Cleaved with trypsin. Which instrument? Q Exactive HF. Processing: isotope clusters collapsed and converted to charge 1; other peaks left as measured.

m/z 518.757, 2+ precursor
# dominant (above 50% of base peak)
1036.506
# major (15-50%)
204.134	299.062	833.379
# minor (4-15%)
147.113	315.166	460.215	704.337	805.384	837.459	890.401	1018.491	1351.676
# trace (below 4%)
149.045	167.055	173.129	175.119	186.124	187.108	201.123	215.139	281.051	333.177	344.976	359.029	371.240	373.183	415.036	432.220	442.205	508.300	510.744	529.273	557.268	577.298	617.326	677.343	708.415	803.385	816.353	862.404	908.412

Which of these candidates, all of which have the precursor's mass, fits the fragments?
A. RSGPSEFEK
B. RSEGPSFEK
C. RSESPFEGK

C: RSESPFEGK. Matches (b and y ions) = 2 for A, 3 for B and 10 for C.

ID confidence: 0.99
Marked peaks: 147.113 = y1; 186.124 = y2-H2O; 187.108 = y2-NH3; 204.134 = y2; 315.166 = y3-H2O; 333.177 = y3; 373.183 = b3; 432.220 = a4; 442.205 = b4-H2O; 460.215 = b4; 529.273 = a5; 557.268 = b5; 577.298 = y5; 704.337 = b6; 805.384 = a7; 816.353 = b7-NH3; 833.379 = b7; 862.404 = a8; 890.401 = b8; 1036.506 = prec